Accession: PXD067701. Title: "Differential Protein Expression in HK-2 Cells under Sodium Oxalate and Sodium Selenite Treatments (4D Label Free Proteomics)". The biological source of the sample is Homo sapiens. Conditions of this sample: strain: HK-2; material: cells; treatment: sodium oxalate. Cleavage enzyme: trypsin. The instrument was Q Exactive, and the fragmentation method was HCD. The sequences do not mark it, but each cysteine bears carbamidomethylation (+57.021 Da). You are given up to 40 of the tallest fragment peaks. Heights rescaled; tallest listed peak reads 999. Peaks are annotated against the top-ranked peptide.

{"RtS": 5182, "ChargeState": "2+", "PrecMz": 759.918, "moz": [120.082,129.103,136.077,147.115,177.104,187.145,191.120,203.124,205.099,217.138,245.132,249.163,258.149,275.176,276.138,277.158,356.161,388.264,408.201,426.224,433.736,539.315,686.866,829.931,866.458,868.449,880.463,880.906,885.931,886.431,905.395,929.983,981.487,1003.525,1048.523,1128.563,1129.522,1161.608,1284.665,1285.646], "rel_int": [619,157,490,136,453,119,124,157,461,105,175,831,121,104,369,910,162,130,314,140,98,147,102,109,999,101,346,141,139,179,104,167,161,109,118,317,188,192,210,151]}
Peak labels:
147.115 y1+ +K
1048.523 y9+
1161.608 y10+ +L
245.132 b2+ +FP
129.103 y1-H2O+
120.082 imm(F)
Possible peptides: {"FPILEDSSELQLK": "65%"}
Precursor neutral mass: 1517.821 Da